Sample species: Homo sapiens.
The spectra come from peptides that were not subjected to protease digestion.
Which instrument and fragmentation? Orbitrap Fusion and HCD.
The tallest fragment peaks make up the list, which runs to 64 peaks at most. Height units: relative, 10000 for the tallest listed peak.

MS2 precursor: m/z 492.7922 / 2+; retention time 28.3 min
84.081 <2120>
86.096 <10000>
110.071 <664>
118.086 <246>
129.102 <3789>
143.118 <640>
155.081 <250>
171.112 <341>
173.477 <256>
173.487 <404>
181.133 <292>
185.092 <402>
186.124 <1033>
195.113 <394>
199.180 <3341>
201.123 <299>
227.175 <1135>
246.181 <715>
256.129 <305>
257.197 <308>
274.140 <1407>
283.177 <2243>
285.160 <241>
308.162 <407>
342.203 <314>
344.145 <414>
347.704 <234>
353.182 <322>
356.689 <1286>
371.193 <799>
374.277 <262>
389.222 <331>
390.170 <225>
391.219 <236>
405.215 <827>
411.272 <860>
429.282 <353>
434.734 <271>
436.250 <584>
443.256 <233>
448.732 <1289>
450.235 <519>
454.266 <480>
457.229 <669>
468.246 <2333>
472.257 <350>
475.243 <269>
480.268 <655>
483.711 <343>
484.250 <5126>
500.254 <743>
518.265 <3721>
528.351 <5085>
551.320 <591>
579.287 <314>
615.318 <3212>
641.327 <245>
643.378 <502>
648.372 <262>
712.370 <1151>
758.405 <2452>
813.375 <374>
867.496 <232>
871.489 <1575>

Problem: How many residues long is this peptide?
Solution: It has 9 residues.

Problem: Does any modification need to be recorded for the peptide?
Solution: None.

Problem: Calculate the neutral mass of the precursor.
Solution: By the relation M = (m/z − 1.00728) × 2, M is 983.570 Da.

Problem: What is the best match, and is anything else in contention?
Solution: ILDDPGKKV - confident, 99%

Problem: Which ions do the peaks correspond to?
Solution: [(118.086, "y1"), (246.181, "y2"), (374.277, "y3"), (528.351, "y5"), (643.378, "y6"), (758.405, "y7"), (871.489, "y8"), (436.250, "y8++"), (227.175, "b2"), (342.203, "b3"), (457.229, "b4"), (867.496, "b8"), (371.193, "y7-NH3++"), (199.180, "a2"), (283.177, "internal-PGK"), (344.145, "internal-LDD"), (411.272, "internal-PGKK"), (84.081, "imm. K-NH3"), (86.096, "imm. L/I")]
Likely co-fragmented peptide: KM(+15.99)LEPPPSA [z=2] - y3 274.140, b3 389.222, y5 468.246, b4 518.265, b5 615.318, b6 712.370